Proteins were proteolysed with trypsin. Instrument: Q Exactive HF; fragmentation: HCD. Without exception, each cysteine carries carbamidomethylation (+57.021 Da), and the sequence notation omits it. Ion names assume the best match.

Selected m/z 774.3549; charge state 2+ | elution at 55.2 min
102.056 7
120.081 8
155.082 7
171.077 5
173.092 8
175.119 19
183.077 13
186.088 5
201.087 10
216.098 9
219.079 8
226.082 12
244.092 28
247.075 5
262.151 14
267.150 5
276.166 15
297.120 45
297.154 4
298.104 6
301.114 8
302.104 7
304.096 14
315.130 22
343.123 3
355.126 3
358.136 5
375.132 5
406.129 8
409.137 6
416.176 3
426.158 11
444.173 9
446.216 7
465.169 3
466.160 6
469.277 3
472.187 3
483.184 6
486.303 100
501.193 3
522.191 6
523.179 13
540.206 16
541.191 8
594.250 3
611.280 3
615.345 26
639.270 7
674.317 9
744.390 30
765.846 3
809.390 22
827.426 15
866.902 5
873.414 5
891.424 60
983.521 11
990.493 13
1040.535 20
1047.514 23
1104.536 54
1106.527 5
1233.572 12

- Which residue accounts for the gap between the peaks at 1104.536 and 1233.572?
  The difference is 129.036, which corresponds to glutamate (E), residue mass 129.043.

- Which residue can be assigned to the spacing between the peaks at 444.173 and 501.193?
  They sit 57.020 apart, and that matches glycine (G) (residue mass 57.021).

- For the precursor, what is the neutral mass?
  First m/z − 1.00728, then × 2: 1546.695 Da.

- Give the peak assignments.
  102.056 a1, 173.092 a2, 175.119 y1, 183.077 b2-H2O, 186.088 AN internal, 201.087 b2, 216.098 NE-CO internal, 226.082 NE-H2O internal, 244.092 NE internal, 276.166 y2, 297.120 b3-H2O, 298.104 b3-NH3, 301.114 NEG internal, 315.130 b3, 358.136 NEGG internal, 406.129 M(ox)EE internal, 416.176 a4, 426.158 b4-H2O, 444.173 b4, 446.216 y7²⁺, 469.277 y4-NH3, 483.184 b5-H2O, 486.303 y4, 501.193 b5, 540.206 b6-H2O, 541.191 b6-NH3, 615.345 y5, 639.270 b7-H2O, 674.317 y12²⁺, 744.390 y6, 765.846 precursor-NH3²⁺, 827.426 y7-CH4SO, 873.414 y7-H2O, 891.424 y7, 983.521 y9-CH4SO, 990.493 y8, 1040.535 y10-CH4SO, 1047.514 y9, 1104.536 y10, 1233.572 y11

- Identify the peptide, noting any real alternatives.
  * EANEGGVM(ox)EEPLTR	99%

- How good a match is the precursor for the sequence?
  Theoretical m/z 774.3539; mass error +1.2 ppm.

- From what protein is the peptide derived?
  DNA replication licensing factor MCM5 (MCM5, O80786), residues 106 to 119 (other genes whose proteins hold it: 2).